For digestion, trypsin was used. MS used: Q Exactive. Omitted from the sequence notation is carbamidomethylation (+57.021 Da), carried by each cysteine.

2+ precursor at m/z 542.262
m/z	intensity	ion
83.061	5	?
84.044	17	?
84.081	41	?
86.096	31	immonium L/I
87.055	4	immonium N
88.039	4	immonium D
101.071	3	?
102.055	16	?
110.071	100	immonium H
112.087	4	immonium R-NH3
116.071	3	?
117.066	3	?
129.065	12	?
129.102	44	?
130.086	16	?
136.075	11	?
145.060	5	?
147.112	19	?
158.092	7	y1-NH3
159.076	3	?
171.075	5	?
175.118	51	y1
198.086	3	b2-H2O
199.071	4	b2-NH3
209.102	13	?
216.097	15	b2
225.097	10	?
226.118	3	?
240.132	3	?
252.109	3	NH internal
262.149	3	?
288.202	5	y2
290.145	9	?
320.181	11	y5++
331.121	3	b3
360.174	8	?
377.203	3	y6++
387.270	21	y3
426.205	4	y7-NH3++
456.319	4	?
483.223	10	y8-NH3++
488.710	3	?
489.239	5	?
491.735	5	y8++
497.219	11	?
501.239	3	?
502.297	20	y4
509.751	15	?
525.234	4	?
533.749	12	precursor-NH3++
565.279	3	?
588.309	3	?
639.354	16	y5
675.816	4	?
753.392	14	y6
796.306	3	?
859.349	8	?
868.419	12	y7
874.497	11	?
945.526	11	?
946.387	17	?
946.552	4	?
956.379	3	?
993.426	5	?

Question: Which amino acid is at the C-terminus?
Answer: Residue: arginine (R).

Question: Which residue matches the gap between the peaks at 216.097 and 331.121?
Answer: It works out to 115.024, which fits aspartate (D) (residue mass 115.027).

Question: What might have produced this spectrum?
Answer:
1) TNDNHDVLR (99%)

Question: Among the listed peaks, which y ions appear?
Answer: y1, y2, y3, y4, y5, y6, y7 and y8.